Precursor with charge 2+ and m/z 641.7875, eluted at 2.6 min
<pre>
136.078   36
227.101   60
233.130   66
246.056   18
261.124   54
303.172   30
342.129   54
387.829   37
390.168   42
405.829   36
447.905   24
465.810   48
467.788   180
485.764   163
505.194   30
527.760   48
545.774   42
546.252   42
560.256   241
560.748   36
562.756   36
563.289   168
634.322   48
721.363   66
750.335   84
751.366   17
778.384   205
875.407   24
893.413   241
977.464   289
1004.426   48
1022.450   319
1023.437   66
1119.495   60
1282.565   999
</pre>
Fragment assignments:
136.078 → imm(Y)
227.101 → int(PE)
233.130 → a2
261.124 → b2
303.172 → y3
342.129 → int(PED)
390.168 → b3
505.194 → b4
560.256 → y11^2
563.289 → y5
634.322 → y6
721.363 → y7
778.384 → y8
875.407 → y9-18
893.413 → y9
1004.426 → y10-18
1022.450 → y10
1119.495 → y11
1282.565 → parent
Candidate: YPEDGSAPYGAR (99%)
PTMs: none
Chemical formula: C56H79N15O20
Monoisotopic mass: 1281.5626 Da
Error: -1.7 ppm
Share of listed intensity explained: 71%
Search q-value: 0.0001
From protein: Fructose-1,6-bisphosphatase isozyme 2 (A0A8C4I3W4)
Taxon: Dicentrarchus labrax
Precursor neutral mass: 1281.560 Da

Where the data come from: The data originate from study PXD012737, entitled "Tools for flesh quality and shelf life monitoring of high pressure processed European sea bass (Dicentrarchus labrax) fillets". The sample comes from Dicentrarchus labrax. The peptides result from digestion with trypsin. The mass spectrometer used for acquisition was TripleTOF 5600.